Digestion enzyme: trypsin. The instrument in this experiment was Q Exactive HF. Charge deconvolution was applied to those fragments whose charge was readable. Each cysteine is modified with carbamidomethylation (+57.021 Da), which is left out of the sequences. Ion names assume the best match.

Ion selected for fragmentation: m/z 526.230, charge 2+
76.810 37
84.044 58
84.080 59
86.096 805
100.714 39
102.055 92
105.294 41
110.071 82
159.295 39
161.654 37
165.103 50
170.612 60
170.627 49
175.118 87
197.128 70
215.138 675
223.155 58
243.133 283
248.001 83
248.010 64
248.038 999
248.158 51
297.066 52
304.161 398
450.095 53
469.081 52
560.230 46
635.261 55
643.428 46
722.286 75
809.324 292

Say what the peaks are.
84.04: immonium E-H2O, 86.10: immonium L/I, 102.06: immonium E, 175.12: y(1), 215.14: a(2), 243.13: b(2), 304.16: y(2), 635.26: y(5), 722.29: y(6), 809.32: y(7)

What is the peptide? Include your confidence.
LESSSEDER - confident

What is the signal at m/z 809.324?
The ion y(7) accounts for m/z 809.324: the last 7 residues (SSSEDER), charge 1+.

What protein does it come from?
Acrosomal protein KIAA1210 (Kiaa1210, E9Q0C6), residues 612 to 620.